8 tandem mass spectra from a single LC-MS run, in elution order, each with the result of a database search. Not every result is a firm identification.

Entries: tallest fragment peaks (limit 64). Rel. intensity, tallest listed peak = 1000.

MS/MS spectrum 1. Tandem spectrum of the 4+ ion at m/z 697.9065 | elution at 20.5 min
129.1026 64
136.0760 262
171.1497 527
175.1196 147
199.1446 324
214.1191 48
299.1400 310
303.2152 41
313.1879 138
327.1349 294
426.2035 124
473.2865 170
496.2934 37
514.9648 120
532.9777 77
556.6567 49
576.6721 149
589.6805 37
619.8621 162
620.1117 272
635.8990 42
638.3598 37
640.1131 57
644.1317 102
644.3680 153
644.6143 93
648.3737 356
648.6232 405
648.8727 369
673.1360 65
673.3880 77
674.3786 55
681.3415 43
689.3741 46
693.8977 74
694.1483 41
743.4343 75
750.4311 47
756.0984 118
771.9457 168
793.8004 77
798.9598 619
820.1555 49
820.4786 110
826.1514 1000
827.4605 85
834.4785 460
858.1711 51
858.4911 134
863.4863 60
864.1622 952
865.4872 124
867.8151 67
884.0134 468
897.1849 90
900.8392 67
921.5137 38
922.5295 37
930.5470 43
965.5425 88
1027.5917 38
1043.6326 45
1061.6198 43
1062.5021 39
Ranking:
* VVNPLGRPLDGKGPIKSDKFRPIER | 0.90
Precursor neutral mass: 2787.597 Da
Order not shown by the fragments: G6-D10, G11-K12, P14-I15, K16-D18, K19-E24
Assignments: a2 (171.15), y1 (175.12), b2 (199.14), internal-VN (214.12), b3 (313.19), y7²⁺ (473.29), y4-H2O (496.29), y13³⁺ (514.96), y15³⁺ (576.67), y22⁴⁺ (619.86), y22⁴⁺ isotope (620.11), y10²⁺ (638.36), y23⁴⁺ (648.37), y23⁴⁺ isotope (648.62), y23⁴⁺ 2nd isotope (648.87), y24⁴⁺ (673.14), y24⁴⁺ isotope (673.39), y12²⁺ (743.43), y20³⁺ (756.10), y13²⁺ (771.95), y21³⁺ (793.80), y22³⁺ (826.15), y23³⁺ (864.16), y24³⁺ (897.18), b18²⁺ (922.53), b10 (1061.62)

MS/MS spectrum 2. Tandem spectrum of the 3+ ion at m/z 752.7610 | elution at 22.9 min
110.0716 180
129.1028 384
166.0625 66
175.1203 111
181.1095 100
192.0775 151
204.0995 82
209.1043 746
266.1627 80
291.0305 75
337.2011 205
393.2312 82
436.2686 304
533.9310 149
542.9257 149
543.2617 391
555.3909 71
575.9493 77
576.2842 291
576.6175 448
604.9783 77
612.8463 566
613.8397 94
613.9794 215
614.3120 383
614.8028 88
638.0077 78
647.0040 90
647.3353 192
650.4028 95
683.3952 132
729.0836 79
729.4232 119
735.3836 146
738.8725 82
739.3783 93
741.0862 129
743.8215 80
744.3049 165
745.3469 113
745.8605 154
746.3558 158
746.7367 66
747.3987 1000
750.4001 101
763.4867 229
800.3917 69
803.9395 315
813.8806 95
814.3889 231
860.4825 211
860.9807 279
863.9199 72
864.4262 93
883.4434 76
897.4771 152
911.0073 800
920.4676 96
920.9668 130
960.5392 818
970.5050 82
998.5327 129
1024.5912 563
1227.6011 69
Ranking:
* AHKVTLIPGDGVGPEIAQAARR | 0.90
Precursor neutral mass: 2255.261 Da
Order not shown by the fragments: P8-D10, G11-R21
Assignments: immonium H (110.07), y1 (175.12), a2 (181.11), b2 (209.10), internal-HK (266.16), b3 (337.20), b4 (436.27), y12²⁺ (612.85), b6 (650.40), y20³⁺ (683.40), y21³⁺ (729.08), y21³⁺ isotope (729.42), y15²⁺ (747.40), b7 (763.49), y16²⁺ (803.94), y17²⁺ (860.48), y17²⁺ isotope (860.98), y18²⁺ (911.01), y19²⁺ (960.54), y20²⁺ (1024.59)

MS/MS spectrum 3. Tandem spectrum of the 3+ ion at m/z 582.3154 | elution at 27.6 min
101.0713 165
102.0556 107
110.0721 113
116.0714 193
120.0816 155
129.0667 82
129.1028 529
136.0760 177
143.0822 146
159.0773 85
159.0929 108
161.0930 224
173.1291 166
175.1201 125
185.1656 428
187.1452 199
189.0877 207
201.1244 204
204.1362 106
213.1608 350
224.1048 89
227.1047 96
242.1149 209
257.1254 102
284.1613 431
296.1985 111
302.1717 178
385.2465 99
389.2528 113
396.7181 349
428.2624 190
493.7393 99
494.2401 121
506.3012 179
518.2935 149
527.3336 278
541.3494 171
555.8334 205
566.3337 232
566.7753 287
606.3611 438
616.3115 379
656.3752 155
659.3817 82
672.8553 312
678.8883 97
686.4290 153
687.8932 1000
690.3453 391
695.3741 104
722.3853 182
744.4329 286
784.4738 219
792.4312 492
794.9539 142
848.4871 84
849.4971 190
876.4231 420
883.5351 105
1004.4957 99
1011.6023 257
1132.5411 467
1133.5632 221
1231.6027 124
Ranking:
* STLVLVGAQWGDEGKGK | 0.99
Precursor neutral mass: 1743.924 Da
Order not shown by the fragments: S1-T2, G7-A8, G11-D12, G14-K15, G16-K17
Assignments: immonium Q (101.07), immonium E (102.06), y1-H2O (129.10), immonium W (159.09), a2 (161.09), b2 (189.09), y2 (204.14), internal-GAQ (257.13), b3-H2O (284.16), b3 (302.17), y4 (389.25), y9-H2O²⁺ (493.74), y9-H2O²⁺ isotope (494.24), y5 (518.29), y11²⁺ (566.78), y12²⁺ (616.31), y13²⁺ (672.86), y7 (690.35), y14²⁺ (722.39), y8 (876.42), y9 (1004.50), y11 (1132.54), y12 (1231.60)

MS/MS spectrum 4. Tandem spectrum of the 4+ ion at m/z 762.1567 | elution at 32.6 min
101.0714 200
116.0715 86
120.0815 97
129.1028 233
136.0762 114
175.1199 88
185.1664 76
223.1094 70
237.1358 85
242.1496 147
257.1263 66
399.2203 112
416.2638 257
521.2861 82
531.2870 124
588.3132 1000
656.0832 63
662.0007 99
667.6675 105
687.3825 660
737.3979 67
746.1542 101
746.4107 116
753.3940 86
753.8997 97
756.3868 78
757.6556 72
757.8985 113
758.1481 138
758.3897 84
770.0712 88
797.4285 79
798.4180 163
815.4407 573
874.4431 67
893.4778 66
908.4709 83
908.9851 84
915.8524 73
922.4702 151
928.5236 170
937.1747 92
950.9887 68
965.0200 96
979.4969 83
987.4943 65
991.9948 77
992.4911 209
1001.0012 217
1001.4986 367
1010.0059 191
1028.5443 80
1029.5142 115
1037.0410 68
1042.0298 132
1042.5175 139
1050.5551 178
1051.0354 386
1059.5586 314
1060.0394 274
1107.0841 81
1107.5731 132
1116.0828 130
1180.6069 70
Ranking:
* QQIEKYQAQIEMRDVGTVIQVGDGIAR | 0.90
Precursor neutral mass: 3044.598 Da
Order not shown by the fragments: I3-Q9, E11-T17, G24-A26
Assignments: a1 (101.07), immonium Y (136.08), y1 (175.12), internal-QI (242.15), b2 (257.13), y8-H2O²⁺ (399.22), y4 (416.26), y5 (531.29), y6 (588.31), y7 (687.38), precursor-H2O⁴⁺ (757.66), precursor-NH3⁴⁺ (757.90), precursor-NH3⁴⁺ isotope (758.15), y8-H2O (797.43), y8-NH3 (798.42), y8 (815.44), y17²⁺ (908.47), y9 (928.52), y18²⁺ (965.02), b17-H2O²⁺ (1001.00), b17-NH3²⁺ (1001.50), b17²⁺ (1010.01), b18-NH3²⁺ (1051.04), b19-H2O²⁺ (1107.08), b19-NH3²⁺ (1107.57), b19²⁺ (1116.08)

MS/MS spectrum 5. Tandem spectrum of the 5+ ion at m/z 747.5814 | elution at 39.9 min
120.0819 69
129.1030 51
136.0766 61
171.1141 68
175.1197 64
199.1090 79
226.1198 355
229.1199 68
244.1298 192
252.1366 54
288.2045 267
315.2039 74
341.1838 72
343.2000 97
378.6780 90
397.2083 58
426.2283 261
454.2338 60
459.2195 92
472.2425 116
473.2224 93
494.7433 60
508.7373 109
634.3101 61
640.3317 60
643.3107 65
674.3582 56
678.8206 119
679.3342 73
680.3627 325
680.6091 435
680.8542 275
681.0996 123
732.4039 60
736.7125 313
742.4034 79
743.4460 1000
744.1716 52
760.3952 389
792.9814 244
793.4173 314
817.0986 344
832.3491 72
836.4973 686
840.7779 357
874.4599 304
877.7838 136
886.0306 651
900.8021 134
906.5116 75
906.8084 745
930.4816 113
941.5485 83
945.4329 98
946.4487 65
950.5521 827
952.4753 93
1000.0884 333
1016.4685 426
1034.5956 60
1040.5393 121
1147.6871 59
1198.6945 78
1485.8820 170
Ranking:
* GGPGMREM[Oxidation]LAPTAAVAGMGLDRDVALLTDGRFSGATR | 0.50
* GGPGM[Oxidation]REMLAPTAAVAGMGLDRDVALLTDGRFSGATR | 0.40
The peaks do not settle the modification site.
Precursor neutral mass: 3732.871 Da
Assignments (best match): immonium F (120.08), y1 (175.12), internal-APTA (341.18), y8²⁺ (426.23), b9²⁺ (473.22), b10²⁺ (508.74), b13-H2O²⁺ (634.31), b13²⁺ (643.31), y13-NH3²⁺ (674.36), b14²⁺ (678.82), y14²⁺ (732.40), y21³⁺ (736.71), precursor-NH3⁵⁺ (744.17), y22³⁺ (760.40), y23³⁺ (793.42), y24³⁺ (817.10), b8 (832.35), y25³⁺ (840.78), y26³⁺ (874.46), y27³⁺ (906.81), y28³⁺ (930.48), b9 (945.43), b10-CH4SO (952.48), b10 (1016.47)
Further peaks fit a co-eluting peptide: GSVVEVSVPAGLLKYQIVDIR (3+, m/z 748.10): b3 (244.13), y2 (288.20), b4 (343.20), b5 (472.24), y6 (743.45), y7 (906.51), y9 (1147.69), y13 (1485.88)

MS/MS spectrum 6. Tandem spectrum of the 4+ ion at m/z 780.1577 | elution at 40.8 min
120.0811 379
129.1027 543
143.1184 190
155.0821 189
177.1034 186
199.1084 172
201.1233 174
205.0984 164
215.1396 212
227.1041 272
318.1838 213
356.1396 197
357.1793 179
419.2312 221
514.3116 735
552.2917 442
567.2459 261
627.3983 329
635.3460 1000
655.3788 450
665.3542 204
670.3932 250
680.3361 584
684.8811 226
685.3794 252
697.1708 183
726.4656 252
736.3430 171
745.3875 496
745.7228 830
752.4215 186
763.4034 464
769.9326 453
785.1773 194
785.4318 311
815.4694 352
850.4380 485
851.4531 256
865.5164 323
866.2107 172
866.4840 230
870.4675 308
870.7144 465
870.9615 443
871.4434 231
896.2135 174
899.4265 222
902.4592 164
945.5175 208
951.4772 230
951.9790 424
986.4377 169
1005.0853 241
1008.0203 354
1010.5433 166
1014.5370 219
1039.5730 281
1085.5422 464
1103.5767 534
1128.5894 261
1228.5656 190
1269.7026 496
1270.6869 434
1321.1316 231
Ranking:
* MSHISTGGGASLEFLEGKVLPGVAVLM[Oxidation]DTGK | 0.90
Precursor neutral mass: 3116.602 Da
Order not shown by the fragments: M1-H3, I4-S11, L12-E13, F14-V19, P21-V23, A24-V25, M27-K31
Assignments: immonium F (120.08), y1-H2O (129.10), b3 (356.14), y11²⁺ (552.29), y5 (567.25), y6 (680.34), y8 (850.44), y18²⁺ (945.52), b19²⁺ (951.48), b19²⁺ isotope (951.98), b11 (986.44), b20²⁺ (1008.02), y11 (1103.58), b13 (1228.57)

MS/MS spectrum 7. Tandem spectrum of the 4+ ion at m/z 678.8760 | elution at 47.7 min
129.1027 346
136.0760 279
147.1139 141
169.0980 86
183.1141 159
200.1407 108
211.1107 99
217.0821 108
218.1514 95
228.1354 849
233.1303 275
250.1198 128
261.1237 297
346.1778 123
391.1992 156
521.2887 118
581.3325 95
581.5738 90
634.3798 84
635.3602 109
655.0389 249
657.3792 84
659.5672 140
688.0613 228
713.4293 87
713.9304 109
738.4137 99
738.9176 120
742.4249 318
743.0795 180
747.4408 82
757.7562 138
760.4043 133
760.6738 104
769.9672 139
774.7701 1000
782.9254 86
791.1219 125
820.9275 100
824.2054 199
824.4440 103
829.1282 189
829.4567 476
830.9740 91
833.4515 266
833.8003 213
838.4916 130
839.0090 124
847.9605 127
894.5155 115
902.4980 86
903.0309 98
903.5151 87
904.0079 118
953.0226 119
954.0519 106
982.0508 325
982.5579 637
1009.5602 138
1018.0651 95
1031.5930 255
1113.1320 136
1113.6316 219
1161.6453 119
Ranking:
* LNYPYVGTEHLLLGLIREGEGVAAK | 0.90
Precursor neutral mass: 2711.475 Da
Order not shown by the fragments: L1-N2, G7-T8, L12-A23
Assignments: y1-H2O (129.10), immonium Y (136.08), y1 (147.11), a2 (200.14), b2-NH3 (211.11), y2 (218.15), b2 (228.14), internal-YP-CO (233.13), internal-YP (261.12), b3 (391.20), y22⁴⁺ (581.33), y19³⁺ (655.04), y20³⁺ (688.06), y14²⁺ (713.43), y14²⁺ isotope (713.93), y21³⁺ (742.42), y15²⁺ (769.97), y22³⁺ (774.77), y23³⁺ (829.13), y23³⁺ isotope (829.46), b15-H2O²⁺ (833.45), y16²⁺ (838.49), y17-NH3²⁺ (894.52), y17²⁺ (903.03), y19²⁺ (982.05), y19²⁺ isotope (982.56), y20²⁺ (1031.59), y21²⁺ (1113.13), y21²⁺ isotope (1113.63), y22²⁺ (1161.65)

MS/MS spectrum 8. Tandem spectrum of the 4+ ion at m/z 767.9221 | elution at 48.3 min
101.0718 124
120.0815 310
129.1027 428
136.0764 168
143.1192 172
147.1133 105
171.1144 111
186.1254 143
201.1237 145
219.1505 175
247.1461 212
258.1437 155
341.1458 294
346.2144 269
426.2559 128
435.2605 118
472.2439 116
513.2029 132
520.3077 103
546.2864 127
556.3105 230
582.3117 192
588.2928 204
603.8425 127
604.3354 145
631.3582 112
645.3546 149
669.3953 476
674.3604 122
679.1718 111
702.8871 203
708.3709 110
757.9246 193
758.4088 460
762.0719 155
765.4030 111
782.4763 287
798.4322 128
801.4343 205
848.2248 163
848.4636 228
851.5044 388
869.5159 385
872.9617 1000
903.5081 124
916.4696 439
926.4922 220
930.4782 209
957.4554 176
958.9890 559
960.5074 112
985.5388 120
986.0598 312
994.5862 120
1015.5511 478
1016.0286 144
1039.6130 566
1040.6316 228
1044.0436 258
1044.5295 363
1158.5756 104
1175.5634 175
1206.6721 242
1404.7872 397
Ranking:
* KAAGIDIISLGIGDPDQPTPDHIIEELIK | 0.99
Precursor neutral mass: 3067.659 Da
Order not shown by the fragments: K1-D6, P15-Q17, P18-T19, P20-D21, H22-I24, E25-I28
Assignments: immonium Q (101.07), y1-H2O (129.10), internal-GI-CO (143.12), y1 (147.11), internal-GI (171.11), internal-IS (201.12), internal-SLG (258.14), internal-PDQ (341.15), b9-H2O²⁺ (426.26), b9²⁺ (435.26), b11²⁺ (520.31), b6 (556.31), y15³⁺ (582.31), y10²⁺ (603.84), y5 (631.36), y11-H2O²⁺ (645.35), b7 (669.40), y12²⁺ (702.89), y13-H2O²⁺ (757.92), y13-NH3²⁺ (758.41), b8 (782.48), b9-H2O (851.50), b9 (869.52), y15²⁺ (872.96), y16²⁺ (930.48), y17²⁺ (958.99), y8 (994.59), b11 (1039.61), y19²⁺ (1044.04), y10 (1206.67), y12 (1404.79)

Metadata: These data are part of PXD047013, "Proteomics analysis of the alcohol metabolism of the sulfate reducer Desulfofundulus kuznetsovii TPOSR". Taxonomy: Desulfofundulus sp. TPOSR. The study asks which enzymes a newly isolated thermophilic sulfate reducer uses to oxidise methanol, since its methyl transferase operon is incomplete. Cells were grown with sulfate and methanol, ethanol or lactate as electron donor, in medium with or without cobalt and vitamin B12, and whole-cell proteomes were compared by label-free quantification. Conditions of this sample: strain: TPOSR (DSM 110707); genome: GCF_011393055.1; material: cells; treatment: lactate (20 mM) as electron donor; time: mid-exponential phase. Enzymatic digestion was performed using trypsin. The instrument in this experiment was Orbitrap Exploris 480; ions were fragmented by HCD.